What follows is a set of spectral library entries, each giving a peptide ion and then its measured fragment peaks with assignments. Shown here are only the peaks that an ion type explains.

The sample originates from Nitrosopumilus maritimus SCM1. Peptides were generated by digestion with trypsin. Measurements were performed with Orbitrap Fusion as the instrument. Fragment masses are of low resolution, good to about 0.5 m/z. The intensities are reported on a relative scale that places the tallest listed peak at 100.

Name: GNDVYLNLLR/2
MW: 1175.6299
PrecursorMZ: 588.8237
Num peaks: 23
136.08 4 imm Y
155.06 5 b2-NH3
172.07 12 b2
175.15 8 y1
269.09 5 b3-H2O
270.08 7 b3-NH3
287.13 47 b3
358.15 7 a4
368.19 3 b4-H2O
369.15 5 b4-NH3
386.21 5 b4
401.37 5 y3
498.32 2 y4-NH3
515.35 17 y4
516.36 5 y4 M+1
628.46 36 y5
629.47 10 y5 M+1
774.51 4 y6-NH3
775.58 2 y6-NH3 M+1
791.54 100 y6
890.56 16 y7
891.57 8 y7 M+1
1005.61 14 y8
Probability correct: 99%

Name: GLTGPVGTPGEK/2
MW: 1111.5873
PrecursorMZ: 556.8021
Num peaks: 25
129.12 12 y1-H2O
143.12 62 a2
147.11 16 y1
171.08 41 b2
254.13 11 b3-H2O
272.18 25 b3
311.19 39 b4-H2O
392.73 100 y8++
421.19 23 y9++
430.24 87 y4
431.24 18 y4 M+1
531.30 17 y5
547.82 26 p-H2O++
570.27 15 y6-H2O
588.33 78 y6
589.28 15 y6 M+1
687.38 33 y7
688.38 10 y7 M+1
766.39 12 y8-H2O
784.42 90 y8
785.45 32 y8 M+1
841.44 73 y9
842.47 43 y9 M+1
942.45 43 y10
943.50 26 y10 M+1
Probability correct: 99%